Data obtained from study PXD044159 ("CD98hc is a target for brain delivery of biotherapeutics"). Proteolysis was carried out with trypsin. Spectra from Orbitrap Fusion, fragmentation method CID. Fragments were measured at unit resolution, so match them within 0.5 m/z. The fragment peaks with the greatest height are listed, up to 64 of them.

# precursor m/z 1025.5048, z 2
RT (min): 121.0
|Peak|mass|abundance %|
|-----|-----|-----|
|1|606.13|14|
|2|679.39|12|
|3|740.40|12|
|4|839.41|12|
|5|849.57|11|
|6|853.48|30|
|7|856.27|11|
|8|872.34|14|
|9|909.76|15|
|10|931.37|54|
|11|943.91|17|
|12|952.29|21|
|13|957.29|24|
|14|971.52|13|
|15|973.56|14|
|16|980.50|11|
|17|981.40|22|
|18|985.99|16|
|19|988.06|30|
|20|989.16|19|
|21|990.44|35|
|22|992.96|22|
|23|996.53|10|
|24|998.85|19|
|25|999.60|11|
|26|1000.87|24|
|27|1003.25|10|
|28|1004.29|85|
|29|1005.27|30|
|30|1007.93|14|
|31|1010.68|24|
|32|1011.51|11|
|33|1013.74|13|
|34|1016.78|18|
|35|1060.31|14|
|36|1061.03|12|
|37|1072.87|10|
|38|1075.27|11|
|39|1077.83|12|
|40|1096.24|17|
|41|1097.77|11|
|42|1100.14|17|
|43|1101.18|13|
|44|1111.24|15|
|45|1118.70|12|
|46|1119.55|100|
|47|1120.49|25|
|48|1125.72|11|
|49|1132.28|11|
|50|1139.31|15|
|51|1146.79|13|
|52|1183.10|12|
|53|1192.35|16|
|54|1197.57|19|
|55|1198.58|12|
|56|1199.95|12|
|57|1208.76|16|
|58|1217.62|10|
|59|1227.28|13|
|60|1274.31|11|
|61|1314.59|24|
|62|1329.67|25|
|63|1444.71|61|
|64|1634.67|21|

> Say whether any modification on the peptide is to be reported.
Yes: a TMT 6/10/11-plex tag on the N-terminus and carbamidomethylation on C14.

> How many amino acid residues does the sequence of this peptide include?
A total of 16 residues.

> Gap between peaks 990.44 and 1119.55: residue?
Subtraction gives 129.11, which matches the residue mass of glutamate (E) (129.04).

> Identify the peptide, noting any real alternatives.
(+229.16)-WPNLIHEPLDQGNC(+57.02)AG
Confidence: 99%

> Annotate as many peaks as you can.
y6 at 606.13 | b4 at 740.40 | b5 at 853.48 | y9 at 931.37 | b6-NH3 at 973.56 | b15^2 at 988.06 | b6 at 990.44 | y10 at 1060.31 | b7 at 1119.55 | b7+i at 1120.49 | y11 at 1197.57 | b9 at 1329.67 | b10 at 1444.71 | y15 at 1634.67

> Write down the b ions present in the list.
b4, b5, b6, b7, b9, b10 and b15.